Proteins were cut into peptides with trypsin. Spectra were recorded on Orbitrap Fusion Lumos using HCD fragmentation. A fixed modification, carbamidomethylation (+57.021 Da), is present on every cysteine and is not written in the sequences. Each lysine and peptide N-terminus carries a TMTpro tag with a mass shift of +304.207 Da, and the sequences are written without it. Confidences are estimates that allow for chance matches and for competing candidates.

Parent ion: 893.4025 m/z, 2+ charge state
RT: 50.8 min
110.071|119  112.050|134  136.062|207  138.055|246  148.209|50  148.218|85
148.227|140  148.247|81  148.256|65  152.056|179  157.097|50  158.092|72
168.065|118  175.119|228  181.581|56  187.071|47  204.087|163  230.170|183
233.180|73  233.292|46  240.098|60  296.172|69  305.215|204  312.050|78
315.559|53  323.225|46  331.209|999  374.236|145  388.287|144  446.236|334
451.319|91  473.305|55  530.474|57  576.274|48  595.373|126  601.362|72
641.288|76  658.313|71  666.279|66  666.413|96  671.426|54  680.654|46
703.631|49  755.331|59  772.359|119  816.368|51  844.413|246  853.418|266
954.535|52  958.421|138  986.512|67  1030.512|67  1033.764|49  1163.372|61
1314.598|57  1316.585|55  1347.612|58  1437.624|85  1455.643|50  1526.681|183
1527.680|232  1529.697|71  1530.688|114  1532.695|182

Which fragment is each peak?
175.119 = y1; 331.209 = y3; 446.236 = y4; 658.313 = y6; 772.359 = y7; 958.421 = y9; 1314.598 = y12; 158.092 = y1-NH3; 641.288 = y6-NH3; 755.331 = y7-NH3; 473.305 = b2-H3PO4; 601.362 = b3-H3PO4; 1030.512 = b7-H3PO4; 844.413 = precursor-H3PO4^2; 305.215 = tag ion

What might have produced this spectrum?
S(ph)VQEGENPDDGVR
Confidence in the match: 0.99

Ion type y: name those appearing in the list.
y1, y3, y4, y6, y7, y9 and y12.

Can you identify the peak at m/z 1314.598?
The identity of the m/z 1314.598 peak is y12: the last 12 residues (VQEGENPDDGVR), charge 1+.